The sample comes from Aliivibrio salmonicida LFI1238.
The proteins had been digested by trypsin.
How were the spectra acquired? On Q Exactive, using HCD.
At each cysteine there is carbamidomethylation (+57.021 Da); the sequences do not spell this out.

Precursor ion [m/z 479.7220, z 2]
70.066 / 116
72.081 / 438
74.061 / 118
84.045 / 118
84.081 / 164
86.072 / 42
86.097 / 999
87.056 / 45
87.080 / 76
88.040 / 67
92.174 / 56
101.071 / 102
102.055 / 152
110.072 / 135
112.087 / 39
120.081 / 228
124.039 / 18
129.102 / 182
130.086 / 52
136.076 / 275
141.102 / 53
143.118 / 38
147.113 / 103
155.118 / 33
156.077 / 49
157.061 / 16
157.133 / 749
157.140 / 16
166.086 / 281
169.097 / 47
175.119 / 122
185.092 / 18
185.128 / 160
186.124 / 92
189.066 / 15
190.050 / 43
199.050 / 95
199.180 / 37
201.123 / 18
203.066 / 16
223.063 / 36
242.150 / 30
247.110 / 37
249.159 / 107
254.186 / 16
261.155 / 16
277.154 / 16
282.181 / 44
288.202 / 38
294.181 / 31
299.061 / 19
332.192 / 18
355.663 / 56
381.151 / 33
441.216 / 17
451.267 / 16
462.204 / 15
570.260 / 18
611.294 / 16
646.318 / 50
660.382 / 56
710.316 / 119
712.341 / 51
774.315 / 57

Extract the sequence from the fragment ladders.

The precursor's neutral mass is 957.429 Da, given m/z 479.7220 and charge 2+.

y ions in order from the C-terminus, measured from water plus a proton (19.018):
y1 147.113: +128.095 = K
y2 294.181: +147.068 = F
y3 441.216: +147.035 = M(+15.99)
y4 570.260: +129.044 = E
y6 774.315: +204.055 = a gap that may be G + M(+15.99) (this step gives no order)
Final y -> MH+: 184.12 = a gap that may be A + L/I (this step gives no order)

b fragments, read from the N-terminus, starting with one proton (1.007):
b2 185.128: +184.121 = a gap that may be A + L/I (this step gives no order)
b3 242.150: +57.022 = G

Across the two ladders, b 242.150 to the complement of y 570.260: 147.03 = M(+15.99)

So far the sequence reads [gap 184.121]GM(+15.99)EM(+15.99)FK, with masses in place of the unread parts.

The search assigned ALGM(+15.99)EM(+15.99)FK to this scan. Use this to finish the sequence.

184.121: AL, 184.121 by calculation
Total: 957.430 Da calculated, 957.429 Da from the precursor.

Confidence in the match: 99%
Fragment ions: 147.113 y1 +K; 294.181 y2 +F; 441.216 y3 +M(+15.99); 570.260 y4 +E; 774.315 y6 +GM(+15.99); 185.128 b2 +AL; 242.150 b3 +G; 129.102 y1-H2O; 130.086 y1-NH3; 277.154 y2-NH3; 710.316 y6-CH4SO; 157.133 a2; 84.045 immonium E-H2O; 84.081 immonium K-NH3; 86.097 immonium L/I; 102.055 immonium E; 120.081 immonium F